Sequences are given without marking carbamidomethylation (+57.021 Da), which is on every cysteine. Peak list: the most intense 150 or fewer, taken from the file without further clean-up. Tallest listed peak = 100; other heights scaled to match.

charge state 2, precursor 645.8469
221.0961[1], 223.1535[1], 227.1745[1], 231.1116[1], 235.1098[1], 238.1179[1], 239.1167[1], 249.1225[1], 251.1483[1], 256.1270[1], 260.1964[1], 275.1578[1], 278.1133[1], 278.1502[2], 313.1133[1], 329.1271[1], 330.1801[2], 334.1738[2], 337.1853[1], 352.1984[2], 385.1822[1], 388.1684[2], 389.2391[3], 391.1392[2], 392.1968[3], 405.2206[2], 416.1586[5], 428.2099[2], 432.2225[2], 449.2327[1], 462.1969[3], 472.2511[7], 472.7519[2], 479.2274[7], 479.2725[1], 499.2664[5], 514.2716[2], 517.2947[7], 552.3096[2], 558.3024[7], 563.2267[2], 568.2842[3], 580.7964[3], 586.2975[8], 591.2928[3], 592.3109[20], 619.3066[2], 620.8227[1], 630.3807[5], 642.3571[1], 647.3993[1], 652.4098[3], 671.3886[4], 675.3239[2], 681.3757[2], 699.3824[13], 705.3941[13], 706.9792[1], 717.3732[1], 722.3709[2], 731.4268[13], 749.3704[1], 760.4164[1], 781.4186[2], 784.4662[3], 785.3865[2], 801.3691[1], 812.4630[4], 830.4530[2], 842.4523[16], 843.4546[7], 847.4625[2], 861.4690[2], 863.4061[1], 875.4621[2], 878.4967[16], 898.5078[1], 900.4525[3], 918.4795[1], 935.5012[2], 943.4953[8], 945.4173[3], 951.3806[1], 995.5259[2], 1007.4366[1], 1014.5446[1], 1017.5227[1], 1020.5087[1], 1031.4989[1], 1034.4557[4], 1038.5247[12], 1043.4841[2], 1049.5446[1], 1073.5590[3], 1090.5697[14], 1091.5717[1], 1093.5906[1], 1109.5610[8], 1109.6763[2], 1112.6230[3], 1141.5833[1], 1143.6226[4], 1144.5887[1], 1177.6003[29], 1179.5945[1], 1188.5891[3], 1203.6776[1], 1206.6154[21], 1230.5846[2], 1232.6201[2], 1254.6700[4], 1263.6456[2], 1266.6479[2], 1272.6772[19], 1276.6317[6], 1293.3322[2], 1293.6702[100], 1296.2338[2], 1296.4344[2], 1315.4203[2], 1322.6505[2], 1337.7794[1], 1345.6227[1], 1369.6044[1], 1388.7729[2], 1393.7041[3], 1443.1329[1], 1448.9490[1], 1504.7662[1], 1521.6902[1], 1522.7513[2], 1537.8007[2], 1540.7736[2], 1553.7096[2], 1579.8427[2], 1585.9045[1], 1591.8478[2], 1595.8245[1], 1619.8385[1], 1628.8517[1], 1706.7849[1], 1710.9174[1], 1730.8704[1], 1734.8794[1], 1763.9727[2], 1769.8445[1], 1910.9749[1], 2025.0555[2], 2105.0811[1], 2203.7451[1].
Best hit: ISFTHIISNMK - 0.99
Modifications: none
Monoisotopic mass: 1289.6802 Da
Precursor mass error: -0.7 ppm
Intensity explained: 33%
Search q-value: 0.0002
From protein: Small ribosomal subunit protein mS31 (Mrps31, Q61733)
Fragment matches: 278.1502 is y2, 330.1801 is b3-H2O, 352.1984 is int(THI), 392.1968 is y3, 462.1969 is y4-NH3, 472.2511 is y8++, 472.7519 is y8++ isotope, 479.2274 is y4, 499.2664 is int(FTHI), 558.3024 is a5, 568.2842 is b5-H2O, 580.7964 is y10-NH3++, 586.2975 is b5, 592.3109 is y5, 671.3886 is a6, 681.3757 is b6-H2O, 699.3824 is b6, 705.3941 is y6, 784.4662 is a7, 812.4630 is b7, 842.4523 is y7, 843.4546 is y7 isotope, 943.4953 is y8, 995.5259 is b9-H2O, 1090.5697 is y9, 1091.5717 is y9 isotope, 1144.5887 is b10, 1177.6003 is y10

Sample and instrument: The sample was taken from Mus musculus. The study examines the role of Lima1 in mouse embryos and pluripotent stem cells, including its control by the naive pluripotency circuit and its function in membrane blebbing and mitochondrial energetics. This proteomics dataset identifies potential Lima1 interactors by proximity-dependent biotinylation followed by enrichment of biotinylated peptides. Experimental condition: treatment: proximity-dependent biotinylation of Lima1 interactors; extract: anti-biotin antibody enrichment of biotinylated peptides. The proteins had been digested by trypsin. Analysis was carried out on timsTOF Pro. Fragments with a clear isotope pattern were recalculated as singly charged ions.